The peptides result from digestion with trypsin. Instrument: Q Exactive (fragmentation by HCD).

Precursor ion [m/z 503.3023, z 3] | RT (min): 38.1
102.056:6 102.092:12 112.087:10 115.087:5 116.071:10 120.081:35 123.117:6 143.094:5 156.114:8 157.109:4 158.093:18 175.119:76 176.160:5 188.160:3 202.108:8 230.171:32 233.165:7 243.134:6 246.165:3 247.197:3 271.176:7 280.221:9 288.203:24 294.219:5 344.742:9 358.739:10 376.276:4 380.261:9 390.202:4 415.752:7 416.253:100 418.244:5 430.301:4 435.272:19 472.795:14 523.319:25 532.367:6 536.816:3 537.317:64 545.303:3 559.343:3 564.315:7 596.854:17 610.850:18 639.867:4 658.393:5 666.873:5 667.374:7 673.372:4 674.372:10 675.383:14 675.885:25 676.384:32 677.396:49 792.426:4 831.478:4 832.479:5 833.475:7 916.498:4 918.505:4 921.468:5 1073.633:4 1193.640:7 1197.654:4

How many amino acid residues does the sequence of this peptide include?
8 amino acid residues.

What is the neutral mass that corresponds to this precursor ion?
1506.885 Da, from (m/z − 1.00728) × 3.

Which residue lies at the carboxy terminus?
The residue is arginine (R).

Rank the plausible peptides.
(+229.16)-K(+229.16)EDIEFIR
Probability: 0.99

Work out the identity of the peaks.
[(102.056, "Imm-E"), (112.087, "Imm-R-NH3"), (120.081, "Imm-F"), (157.109, "y_1-H2O"), (158.093, "y_1-NH3"), (175.119, "y_1"), (230.171, "intact tag"), (243.134, "int(IE)"), (271.176, "y_2-NH3"), (288.203, "y_2"), (294.219, "b_1++"), (358.739, "b_2++"), (390.202, "int(IEF)"), (416.253, "b_3++"), (418.244, "y_3-NH3"), (435.272, "y_3"), (472.795, "b_4++"), (537.317, "b_5++"), (564.315, "y_4"), (610.850, "b_6++"), (658.393, "b_7-H2O++"), (677.396, "y_5"), (792.426, "y_6"), (921.468, "y_7"), (1073.633, "b_5")]

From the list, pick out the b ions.
b1, b2, b3, b4, b5 and b6.

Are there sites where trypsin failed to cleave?
1, C-terminal to K1.

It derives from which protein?
Aspartate--tRNA ligase, mitochondrial (Dars2, Q8BIP0), residues 380 to 387.